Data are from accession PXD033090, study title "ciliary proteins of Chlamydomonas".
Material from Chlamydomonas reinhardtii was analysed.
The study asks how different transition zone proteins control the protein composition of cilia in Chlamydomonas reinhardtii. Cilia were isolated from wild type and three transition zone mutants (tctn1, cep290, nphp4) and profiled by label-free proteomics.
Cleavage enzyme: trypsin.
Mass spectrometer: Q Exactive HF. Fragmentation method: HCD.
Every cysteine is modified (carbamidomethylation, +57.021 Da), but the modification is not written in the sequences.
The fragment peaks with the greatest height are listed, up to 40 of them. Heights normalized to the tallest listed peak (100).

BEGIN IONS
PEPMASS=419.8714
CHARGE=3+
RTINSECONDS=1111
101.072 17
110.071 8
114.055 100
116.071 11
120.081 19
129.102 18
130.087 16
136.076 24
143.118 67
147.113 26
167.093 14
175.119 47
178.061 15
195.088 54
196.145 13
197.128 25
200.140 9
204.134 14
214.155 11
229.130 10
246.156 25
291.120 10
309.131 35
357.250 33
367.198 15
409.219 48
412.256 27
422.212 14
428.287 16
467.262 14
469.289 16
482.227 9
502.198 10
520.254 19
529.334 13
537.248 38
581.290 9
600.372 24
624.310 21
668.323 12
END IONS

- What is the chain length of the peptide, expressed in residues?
  11 residues.

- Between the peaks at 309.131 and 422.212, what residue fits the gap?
  The step is 113.081; leucine or isoleucine (L/I) has residue mass 113.084 and matches it.

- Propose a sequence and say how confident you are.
  GHNIDPSQYAR
Assignment confidence: high, 99%
Close rivals: none close

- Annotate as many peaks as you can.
  195.088 = b2 | 409.219 = y3 | 175.119 = y1 | 309.131 = b3 | 246.156 = y2 | 136.076 = imm Y | 624.310 = y5 | 520.254 = y4-NH3 | 101.072 = imm Q | 422.212 = b4 | 167.093 = a2 | 291.120 = b3-H2O | 229.130 = y2-NH3 | 110.071 = imm H